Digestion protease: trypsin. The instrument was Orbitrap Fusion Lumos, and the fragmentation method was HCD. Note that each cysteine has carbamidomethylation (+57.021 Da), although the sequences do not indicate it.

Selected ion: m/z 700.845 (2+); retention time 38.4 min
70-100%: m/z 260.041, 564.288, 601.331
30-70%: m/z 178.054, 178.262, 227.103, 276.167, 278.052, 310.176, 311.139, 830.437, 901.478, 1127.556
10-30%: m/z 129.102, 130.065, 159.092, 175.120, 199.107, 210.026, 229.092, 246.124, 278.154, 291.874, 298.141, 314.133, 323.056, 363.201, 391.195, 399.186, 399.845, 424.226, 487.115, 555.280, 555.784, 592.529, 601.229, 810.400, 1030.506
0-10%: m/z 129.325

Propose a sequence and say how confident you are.
WSPEATQPVETR
Reliability: near certain

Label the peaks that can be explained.
Imm-W = 159.092; y1 = 175.120; int. PE-CO = 199.107; int. PE = 227.103; a2 = 246.124; y2 = 276.167; int. PEA = 298.141; int. SPE = 314.133; int. PEAT = 399.186; y10-H2O²⁺ = 555.280; y10-NH3²⁺ = 555.784; y10²⁺ = 564.288; y5 = 601.331; y7 = 830.437; y8 = 901.478; y9 = 1030.506; y10 = 1127.556